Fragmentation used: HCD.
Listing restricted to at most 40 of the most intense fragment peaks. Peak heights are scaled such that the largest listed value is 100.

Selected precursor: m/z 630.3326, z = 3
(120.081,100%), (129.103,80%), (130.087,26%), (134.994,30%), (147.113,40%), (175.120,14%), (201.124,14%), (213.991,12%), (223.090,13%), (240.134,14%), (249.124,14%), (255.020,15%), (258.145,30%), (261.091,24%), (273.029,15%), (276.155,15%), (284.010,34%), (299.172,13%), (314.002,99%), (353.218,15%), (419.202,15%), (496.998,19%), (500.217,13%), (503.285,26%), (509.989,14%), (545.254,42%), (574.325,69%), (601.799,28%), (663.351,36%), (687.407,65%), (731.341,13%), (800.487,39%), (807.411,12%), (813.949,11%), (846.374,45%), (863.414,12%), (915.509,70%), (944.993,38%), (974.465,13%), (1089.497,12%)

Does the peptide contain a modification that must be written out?
No, none.

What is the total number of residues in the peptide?
Its length is 16 residues.

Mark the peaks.
* 147.113 = y1
* 276.155 = y2
* 503.285 = y4
* 574.325 = y5
* 687.407 = y6
* 800.487 = y7
* 915.509 = y8
* 813.949 = y14^2
* 419.202 = b3
* 731.341 = b6
* 846.374 = b7
* 974.465 = b8
* 1089.497 = b9
* 545.254 = b9^2
* 601.799 = b10^2
* 807.411 = b14^2
* 129.103 = y1-H2O
* 130.087 = y1-NH3
* 258.145 = y2-H2O
* 863.414 = b15-NH3^2
* 944.993 = precursor^2
* 299.172 = LAN internal
* 120.081 = immonium F

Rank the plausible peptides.
  FDRPTNDKDLLANIEK (high)

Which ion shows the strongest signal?
Identity of m/z 120.081: immonium F - the immonium ion of phenylalanine.

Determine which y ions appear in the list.
y1, y2, y4, y5, y6, y7, y8 and y14.